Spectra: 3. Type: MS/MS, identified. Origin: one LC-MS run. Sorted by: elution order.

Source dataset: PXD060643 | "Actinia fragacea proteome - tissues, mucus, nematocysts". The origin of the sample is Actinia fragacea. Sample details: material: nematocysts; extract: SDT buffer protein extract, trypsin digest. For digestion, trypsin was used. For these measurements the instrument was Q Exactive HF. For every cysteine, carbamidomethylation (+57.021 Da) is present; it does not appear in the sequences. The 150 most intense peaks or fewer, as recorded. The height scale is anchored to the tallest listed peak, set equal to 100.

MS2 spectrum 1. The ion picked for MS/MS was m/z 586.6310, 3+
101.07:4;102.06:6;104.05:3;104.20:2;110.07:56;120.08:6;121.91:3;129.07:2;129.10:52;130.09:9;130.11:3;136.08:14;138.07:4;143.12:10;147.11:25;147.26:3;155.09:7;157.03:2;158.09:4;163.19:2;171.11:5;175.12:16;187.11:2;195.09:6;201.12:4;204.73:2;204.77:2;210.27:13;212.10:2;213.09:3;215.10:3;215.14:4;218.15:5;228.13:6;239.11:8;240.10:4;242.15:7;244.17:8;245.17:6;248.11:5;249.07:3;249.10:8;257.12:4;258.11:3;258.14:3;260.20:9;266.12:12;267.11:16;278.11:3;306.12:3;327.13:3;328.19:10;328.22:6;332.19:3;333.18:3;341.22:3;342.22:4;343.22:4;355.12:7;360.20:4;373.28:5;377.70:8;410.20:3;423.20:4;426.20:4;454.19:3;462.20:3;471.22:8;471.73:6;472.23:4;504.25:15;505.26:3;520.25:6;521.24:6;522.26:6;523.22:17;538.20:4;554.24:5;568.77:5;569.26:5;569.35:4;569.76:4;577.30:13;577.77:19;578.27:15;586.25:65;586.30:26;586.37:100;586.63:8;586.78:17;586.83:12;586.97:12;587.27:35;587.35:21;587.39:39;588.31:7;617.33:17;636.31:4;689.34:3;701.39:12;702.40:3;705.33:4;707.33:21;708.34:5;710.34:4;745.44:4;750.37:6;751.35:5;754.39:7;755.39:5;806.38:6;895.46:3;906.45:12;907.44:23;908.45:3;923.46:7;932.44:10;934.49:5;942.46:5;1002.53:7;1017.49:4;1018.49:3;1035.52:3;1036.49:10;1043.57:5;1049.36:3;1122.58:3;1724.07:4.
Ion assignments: 147.11 [y1 +K] | 218.15 [y2 +A] | 707.33 [y6] | 934.49 [y8 +VK] | 1122.58 [y10 +ST] | 195.09 [b2 +HG] | 266.12 [b3 +A] | 523.22 [b6 +GAE] | 636.31 [b7 +I] | 923.46 [b10 +STV] | 689.34 [b14^2] | 806.38 [b16^2 +YA] | 129.10 [y1-18] | 130.09 [y1-17] | 201.12 [y2-17] | 248.11 [b3-18] | 705.33 [b8-18] | 895.46 [a10] | 586.63 [precursor^3] | 240.10 [int GAE-18] | 257.12 [int GAGA] | 258.11 [int GAE] | 327.13 [int PDN] | 102.06 [immonium E] | 110.07 [immonium H] | 136.08 [immonium Y] | 130.11 [y1-18 13C] | 586.97 [precursor^3 13C] | 708.34 [y6 13C]
Call: HGAGAEISTVKPDNYAK
Reliability: near certain, 99%
Other possibilities: -
Modified residues: none; Chemical formula: C76H120N22O26; Monoisotopic mass: 1756.8744 Da; Matched intensity: 26%

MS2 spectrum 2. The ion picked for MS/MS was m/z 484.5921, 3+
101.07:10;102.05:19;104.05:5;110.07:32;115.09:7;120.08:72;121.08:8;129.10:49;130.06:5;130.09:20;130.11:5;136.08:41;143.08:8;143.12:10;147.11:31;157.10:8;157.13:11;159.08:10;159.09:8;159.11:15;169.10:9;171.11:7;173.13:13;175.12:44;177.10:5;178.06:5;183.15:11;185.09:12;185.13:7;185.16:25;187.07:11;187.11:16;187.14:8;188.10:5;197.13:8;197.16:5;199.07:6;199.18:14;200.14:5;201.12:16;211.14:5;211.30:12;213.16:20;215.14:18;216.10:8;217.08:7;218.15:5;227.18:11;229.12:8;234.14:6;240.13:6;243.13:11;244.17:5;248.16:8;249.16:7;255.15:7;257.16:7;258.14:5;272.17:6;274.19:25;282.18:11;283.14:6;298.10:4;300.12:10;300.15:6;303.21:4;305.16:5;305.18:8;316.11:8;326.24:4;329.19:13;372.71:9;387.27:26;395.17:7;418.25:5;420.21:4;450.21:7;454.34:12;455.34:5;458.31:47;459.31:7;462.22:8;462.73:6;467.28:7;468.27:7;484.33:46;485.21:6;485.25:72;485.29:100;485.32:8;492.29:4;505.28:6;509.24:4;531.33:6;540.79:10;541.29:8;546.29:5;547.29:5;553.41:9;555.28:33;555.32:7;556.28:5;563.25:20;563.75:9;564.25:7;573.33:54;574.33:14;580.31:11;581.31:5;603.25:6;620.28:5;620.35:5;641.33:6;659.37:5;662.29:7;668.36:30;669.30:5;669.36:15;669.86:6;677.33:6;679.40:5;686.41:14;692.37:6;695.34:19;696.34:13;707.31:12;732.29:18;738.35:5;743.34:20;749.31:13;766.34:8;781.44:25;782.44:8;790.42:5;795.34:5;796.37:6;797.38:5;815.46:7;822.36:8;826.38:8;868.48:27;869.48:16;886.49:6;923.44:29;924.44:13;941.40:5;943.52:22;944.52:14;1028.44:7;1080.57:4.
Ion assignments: 175.12 [y1 +R] | 274.19 [y2 +V] | 387.27 [y3 +L] | 458.31 [y4 +A] | 573.33 [y5 +D] | 686.41 [y6 +L] | 815.46 [y7 +E] | 886.49 [y8 +A] | 943.52 [y9 +G] | 1080.57 [y10 +H] | 540.79 [y10^2] | 509.24 [b5] | 766.34 [b8 +GAE] | 257.16 [y2-17] | 555.32 [y5-18] | 868.48 [y8-18] | 620.28 [b7-17] | 749.31 [b8-17] | 738.35 [a8] | 240.13 [int GSI-18] | 258.14 [int GSI] | 300.15 [int LDA] | 395.17 [int HGAE] | 102.05 [immonium E] | 110.07 [immonium H] | 459.31 [y4 13C] | 541.29 [y10^2 13C] | 574.33 [y5 13C] | 869.48 [y8-18 13C] | 944.52 [y9 13C]
Call: NGSIHGAELDALVR
Reliability: near certain, 99%
Other possibilities: -
Modified residues: none; Chemical formula: C61H102N20O21; Monoisotopic mass: 1450.7528 Da; Matched intensity: 24%

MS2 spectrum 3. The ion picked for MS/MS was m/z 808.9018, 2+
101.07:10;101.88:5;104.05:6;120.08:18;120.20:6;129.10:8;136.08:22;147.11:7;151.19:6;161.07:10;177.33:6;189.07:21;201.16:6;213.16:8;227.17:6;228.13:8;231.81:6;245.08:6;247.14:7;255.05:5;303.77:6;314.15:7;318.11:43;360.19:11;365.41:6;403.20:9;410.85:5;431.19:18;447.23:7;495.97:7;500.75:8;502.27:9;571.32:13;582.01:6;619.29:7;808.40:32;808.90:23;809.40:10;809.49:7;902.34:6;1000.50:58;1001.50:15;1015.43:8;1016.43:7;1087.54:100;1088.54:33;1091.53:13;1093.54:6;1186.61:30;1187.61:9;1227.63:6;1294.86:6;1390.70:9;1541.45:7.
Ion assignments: 447.23 [y4] | 1000.50 [y9] | 500.75 [y9^2] | 1087.54 [y10 +S] | 1186.61 [y11 +V] | 189.07 [b2 +GM] | 318.11 [b3 +E] | 431.19 [b4 +L] | 161.07 [a2] | 403.20 [a4] | 808.90 [precursor^2] | 213.16 [int LV] | 245.08 [int ED] | 104.05 [immonium M] | 809.40 [precursor^2 13C] | 1088.54 [y10 13C] | 1187.61 [y11 13C]
Call: GMELVSPEDLVNASR
Reliability: very likely, 90%
Other possibilities: -
Modified residues: none; Chemical formula: C67H113N19O25S; Monoisotopic mass: 1615.7876 Da; Matched intensity: 55%